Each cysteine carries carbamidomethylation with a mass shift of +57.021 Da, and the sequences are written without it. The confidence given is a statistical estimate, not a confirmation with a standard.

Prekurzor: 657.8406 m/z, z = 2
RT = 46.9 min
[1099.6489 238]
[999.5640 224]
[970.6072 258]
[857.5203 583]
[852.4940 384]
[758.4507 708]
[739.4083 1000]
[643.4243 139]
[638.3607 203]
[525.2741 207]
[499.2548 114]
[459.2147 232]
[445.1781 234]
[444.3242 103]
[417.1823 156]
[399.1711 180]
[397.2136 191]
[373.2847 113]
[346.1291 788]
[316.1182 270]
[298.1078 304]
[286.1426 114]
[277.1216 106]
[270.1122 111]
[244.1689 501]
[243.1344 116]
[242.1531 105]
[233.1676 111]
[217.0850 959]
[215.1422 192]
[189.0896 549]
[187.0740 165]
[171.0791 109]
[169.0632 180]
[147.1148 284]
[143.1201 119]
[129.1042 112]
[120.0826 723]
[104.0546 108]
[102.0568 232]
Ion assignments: y1 +K 147.1148; y3 +SY 397.2136; y4 +Q 525.2741; y5 +I 638.3607; y6 +T 739.4083; y7 +I 852.4940; y8 +F 999.5640; b2 +EG 187.0740; b3 +E 316.1182; y1-H2O 129.1042; b2-H2O 169.0632; b3-H2O 298.1078; b4-H2O 445.1781; a1 102.0568; imm F 120.0826
Likeliest peptide: EGEFITIQSYK
Assignment confidence: 0.99
PTMs: none | Precursor mass error: +12.4 ppm | Cleavages seen: 8 of 10 | Species: Carnobacterium divergens | Measured neutral mass: 1313.667 Da | Stretches of unproven order: E1-G2, S9-Y10

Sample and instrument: Sample details: material: bacterial cells; medium: meat simulation medium; time: exponential growth phase. Proteolysis: trypsin. Run on Q Exactive HF-X, fragmented with HCD.